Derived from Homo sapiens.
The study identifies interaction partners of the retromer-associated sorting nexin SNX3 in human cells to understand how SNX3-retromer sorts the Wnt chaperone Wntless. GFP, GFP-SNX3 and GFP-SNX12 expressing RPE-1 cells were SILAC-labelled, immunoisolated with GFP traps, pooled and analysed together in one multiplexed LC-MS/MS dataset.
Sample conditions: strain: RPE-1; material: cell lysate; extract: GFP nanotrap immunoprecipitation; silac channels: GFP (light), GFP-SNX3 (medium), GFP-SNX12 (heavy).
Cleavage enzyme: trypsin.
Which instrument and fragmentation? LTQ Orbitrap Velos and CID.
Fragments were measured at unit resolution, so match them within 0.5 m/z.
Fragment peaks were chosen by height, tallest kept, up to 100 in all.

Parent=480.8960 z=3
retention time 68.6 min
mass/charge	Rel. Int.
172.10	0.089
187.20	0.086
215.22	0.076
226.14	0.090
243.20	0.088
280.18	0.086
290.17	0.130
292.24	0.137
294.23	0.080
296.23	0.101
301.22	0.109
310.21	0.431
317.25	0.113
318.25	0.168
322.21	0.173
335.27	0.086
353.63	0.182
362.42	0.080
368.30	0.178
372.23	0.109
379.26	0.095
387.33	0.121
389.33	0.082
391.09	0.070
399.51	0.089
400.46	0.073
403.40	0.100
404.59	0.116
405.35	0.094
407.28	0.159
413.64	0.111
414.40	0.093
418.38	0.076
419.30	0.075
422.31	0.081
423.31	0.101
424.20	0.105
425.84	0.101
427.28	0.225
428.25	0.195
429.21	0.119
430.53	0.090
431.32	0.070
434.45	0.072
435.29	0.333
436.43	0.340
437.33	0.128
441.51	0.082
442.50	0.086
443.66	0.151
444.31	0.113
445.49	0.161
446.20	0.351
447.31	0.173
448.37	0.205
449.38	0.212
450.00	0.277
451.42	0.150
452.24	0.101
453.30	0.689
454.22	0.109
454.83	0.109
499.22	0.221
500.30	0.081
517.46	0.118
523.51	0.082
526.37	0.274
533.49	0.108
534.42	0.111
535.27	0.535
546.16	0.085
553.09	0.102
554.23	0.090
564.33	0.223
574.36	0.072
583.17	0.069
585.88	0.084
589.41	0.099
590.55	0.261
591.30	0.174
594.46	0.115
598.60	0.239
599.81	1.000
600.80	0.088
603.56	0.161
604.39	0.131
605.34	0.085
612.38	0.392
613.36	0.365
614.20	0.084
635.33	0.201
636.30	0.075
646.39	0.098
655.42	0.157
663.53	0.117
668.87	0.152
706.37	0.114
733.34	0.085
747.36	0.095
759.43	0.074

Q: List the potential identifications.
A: NQEDTFAAELHR(+10) (0.99)

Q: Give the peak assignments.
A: 322.21 is y2; 435.29 is y3; 564.33 is y4; 635.33 is y5; 706.37 is y6; 427.28 is y7 2+; 535.27 is y9 2+; 599.81 is y10 2+; 243.20 is b2; 372.23 is b3; 368.30 is b6 2+; 215.22 is a2; 636.30 is y5 iso1

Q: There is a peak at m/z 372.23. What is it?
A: Ion b3 is the peak at m/z 372.23: the first 3 residues (NQE), charge 1+.